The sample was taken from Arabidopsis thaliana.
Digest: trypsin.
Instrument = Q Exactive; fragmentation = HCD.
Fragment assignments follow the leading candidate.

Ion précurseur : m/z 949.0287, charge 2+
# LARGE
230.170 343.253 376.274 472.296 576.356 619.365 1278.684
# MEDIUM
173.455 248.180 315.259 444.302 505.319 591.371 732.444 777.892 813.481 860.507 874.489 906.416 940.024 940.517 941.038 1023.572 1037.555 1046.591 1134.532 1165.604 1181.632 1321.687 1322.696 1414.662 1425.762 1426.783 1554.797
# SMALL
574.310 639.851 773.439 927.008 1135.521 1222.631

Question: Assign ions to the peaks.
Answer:
  230.170 whole tag
  315.259 a1
  343.253 b1
  376.274 y1
  444.302 a2
  472.296 b2
  505.319 y2
  576.356 y3
  591.371 a3
  619.365 b3
  639.851 y10++
  732.444 y5
  773.439 b5
  777.892 y12++
  860.507 y6
  874.489 b6
  940.024 parent-H2O++
  940.517 parent-NH3++
  1023.572 y7
  1037.555 b7
  1165.604 b8
  1181.632 y9
  1222.631 b9
  1278.684 y10
  1321.687 b10
  1322.696 b10 13C
  1425.762 y11
  1554.797 y12

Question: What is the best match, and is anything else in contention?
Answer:
#1 [TMT6plex]-IEFPGTYQGVAEK[TMT6plex], probability 0.99

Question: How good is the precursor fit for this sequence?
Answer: The calculated m/z comes out at 949.0272, for an error of +1.6 ppm.

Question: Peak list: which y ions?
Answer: y1, y2, y3, y5, y6, y7, y9, y10, y11 and y12.

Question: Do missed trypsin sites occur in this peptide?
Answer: No missed cleavages.

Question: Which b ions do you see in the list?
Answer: b1, b2, b3, b5, b6, b7, b8, b9 and b10.